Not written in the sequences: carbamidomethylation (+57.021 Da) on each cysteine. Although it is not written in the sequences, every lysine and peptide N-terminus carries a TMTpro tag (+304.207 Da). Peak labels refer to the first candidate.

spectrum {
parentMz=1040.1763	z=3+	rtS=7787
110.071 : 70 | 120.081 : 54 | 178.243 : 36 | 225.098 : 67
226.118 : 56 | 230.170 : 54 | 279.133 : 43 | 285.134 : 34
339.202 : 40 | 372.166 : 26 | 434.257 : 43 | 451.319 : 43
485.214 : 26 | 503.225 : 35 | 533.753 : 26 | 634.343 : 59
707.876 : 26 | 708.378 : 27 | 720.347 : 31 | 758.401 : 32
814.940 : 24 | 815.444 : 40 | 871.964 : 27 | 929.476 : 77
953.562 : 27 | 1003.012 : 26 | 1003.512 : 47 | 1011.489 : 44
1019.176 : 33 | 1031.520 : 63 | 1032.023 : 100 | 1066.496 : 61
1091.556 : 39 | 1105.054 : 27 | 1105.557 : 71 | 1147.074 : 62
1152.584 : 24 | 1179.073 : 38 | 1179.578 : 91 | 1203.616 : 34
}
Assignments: y2 at 279.133, y4 at 503.225, b1 at 434.257, b4 at 720.347, b6^2 at 634.343, b7^2 at 707.876, b8^2 at 758.401, b9^2 at 814.940, b10^2 at 871.964, b11^2 at 929.476, b12^2 at 1003.012, b13^2 at 1031.520, b14^2 at 1105.054, y4-18 at 485.214, int(FHS) at 372.166, imm H at 110.071, imm F at 120.081, b7^2+i at 708.378, b9^2+i at 815.444, b12^2+i at 1003.512, b13^2+i at 1032.023
Hits: {"EGNDKDFTLNDFGFM[+15.9949]IFHSPY": "high"}
Monoisotopic mass: 3117.5039 Da
Matched intensity: 51%
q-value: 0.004
From protein: Hydroxymethylglutaryl-CoA synthase, cytoplasmic (HMGCS1, Q01581)
Location: 247-267
Organism: Homo sapiens
Peptide ends: one end was not made by the enzyme

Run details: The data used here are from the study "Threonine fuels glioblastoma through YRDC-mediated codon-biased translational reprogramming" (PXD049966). Organism of origin: Homo sapiens. Experimental condition: strain: GSC456; material: glioblastoma stem cells; health: glioblastoma; fraction: 04. Proteins were digested with trypsin. Measured on Orbitrap Fusion Lumos (HCD).